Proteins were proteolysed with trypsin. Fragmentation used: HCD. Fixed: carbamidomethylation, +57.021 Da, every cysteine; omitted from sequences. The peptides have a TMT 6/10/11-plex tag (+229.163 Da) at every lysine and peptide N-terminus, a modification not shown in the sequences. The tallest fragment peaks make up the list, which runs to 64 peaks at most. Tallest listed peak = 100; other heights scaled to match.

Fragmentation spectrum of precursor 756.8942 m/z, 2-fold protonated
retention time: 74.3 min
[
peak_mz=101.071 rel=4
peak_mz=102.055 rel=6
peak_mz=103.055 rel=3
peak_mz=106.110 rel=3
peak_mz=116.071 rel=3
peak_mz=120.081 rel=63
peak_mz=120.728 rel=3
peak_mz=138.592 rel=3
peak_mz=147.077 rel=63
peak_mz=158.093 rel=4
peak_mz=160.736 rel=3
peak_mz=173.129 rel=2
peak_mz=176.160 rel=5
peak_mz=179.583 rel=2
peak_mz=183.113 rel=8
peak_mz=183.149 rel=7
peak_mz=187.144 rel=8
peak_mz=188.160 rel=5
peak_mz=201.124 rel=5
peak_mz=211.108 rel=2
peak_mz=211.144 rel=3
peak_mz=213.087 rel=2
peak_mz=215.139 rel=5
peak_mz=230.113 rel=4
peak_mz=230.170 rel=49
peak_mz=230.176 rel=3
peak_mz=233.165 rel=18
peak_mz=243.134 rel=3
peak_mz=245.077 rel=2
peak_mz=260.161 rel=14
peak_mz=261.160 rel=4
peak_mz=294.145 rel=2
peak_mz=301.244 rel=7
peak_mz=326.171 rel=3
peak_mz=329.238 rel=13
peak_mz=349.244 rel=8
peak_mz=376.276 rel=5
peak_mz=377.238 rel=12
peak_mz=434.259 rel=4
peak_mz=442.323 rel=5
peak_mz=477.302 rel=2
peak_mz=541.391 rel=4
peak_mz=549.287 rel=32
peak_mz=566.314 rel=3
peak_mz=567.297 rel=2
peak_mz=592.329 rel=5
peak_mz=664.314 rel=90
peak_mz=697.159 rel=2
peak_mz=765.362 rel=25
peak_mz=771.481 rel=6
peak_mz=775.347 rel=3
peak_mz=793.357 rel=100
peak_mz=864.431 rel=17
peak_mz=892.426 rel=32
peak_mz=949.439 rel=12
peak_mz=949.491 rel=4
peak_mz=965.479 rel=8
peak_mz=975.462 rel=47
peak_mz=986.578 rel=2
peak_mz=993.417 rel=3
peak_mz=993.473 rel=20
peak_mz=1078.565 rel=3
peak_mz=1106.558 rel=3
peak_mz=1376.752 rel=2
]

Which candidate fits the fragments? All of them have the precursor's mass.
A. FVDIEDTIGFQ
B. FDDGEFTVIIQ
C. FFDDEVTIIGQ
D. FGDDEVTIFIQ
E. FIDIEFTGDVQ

The answer is D. Matching the b and y ions to the spectrum gives 3 for A, 5 for B, 2 for C, 10 for D and 2 for E.

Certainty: firm
Fragment assignments: 793.36 is b5 | 664.31 is b4 | 120.08 is F immonium | 147.08 is y1 | 230.17 is tag ion | 975.46 is b7-18 | 892.43 is b6 | 549.29 is b3 | 765.36 is a5 | 993.47 is b7 | 233.17 is int IF-28 | 864.43 is a6 | 260.16 is y2 | 377.24 is b1 | 965.48 is a7 | 183.11 is int VT-18 | 349.24 is a1 | 187.14 is int TI-28 | 102.06 is E immonium | 215.14 is int TI | 201.12 is int VT | 434.26 is b2 | 261.16 is int IF | 101.07 is Q immonium | 775.35 is b5-18 | 243.13 is y2-17 | 1078.57 is a8 | 1106.56 is b8 | 173.13 is int VT-28 | 245.08 is int DE